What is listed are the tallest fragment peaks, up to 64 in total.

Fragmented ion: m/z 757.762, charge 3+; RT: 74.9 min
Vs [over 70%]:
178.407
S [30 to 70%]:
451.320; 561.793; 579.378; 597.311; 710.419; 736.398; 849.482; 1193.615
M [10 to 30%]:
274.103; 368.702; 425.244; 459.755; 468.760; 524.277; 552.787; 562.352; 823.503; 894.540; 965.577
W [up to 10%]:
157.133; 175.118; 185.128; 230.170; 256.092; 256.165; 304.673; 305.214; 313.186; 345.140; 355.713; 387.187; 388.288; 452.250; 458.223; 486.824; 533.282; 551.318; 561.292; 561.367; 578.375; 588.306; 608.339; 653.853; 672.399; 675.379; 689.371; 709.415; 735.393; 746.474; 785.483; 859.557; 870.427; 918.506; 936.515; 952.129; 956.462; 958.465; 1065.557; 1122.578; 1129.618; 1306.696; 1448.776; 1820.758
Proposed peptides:
* [TMTpro]-M[Oxidation]VGQLSEGAIAAIMQK[TMTpro] (0.99)
Mods: a TMTpro tag on the N-terminus, oxidation on M1 and a TMTpro tag on K16
Elemental formula: C86[13C]14H173N21[15N]4O29S2
Calculated mass: 2270.2624 Da
Cleavages seen: 15 of 15
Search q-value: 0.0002
Taxon: Homo sapiens
Measured neutral mass: 2270.264 Da
Order not shown by the fragments: none
Identified fragments:
157.13,int AI-CO
185.13,int AI
256.09,int SEG-H2O
256.17,int AIA
274.10,int SEG
305.21,tag ion
313.19,int GAIA
345.14,int SEGA
355.71,y_3++
387.19,int LSEG
451.32,y_1
452.25,b_1
458.22,int QLSE
551.32,b_2
561.37,y_2-H2O
562.35,y_2-NH3
579.38,y_2
608.34,b_3
672.40,b_4-CH4SO
710.42,y_3
736.40,b_4
785.48,b_5-CH4SO
823.50,y_4
849.48,b_5
894.54,y_5
918.51,b_6-H2O
936.52,b_6
965.58,y_6
1065.56,b_7
1122.58,b_8
1129.62,b_9-CH4SO
1193.62,b_9
1306.70,b_10
1448.78,b_12

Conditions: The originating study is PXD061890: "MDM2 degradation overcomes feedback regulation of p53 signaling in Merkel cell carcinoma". Species: Homo sapiens. The proteins underwent trypsin digestion. Setup: Orbitrap Fusion Lumos, HCD.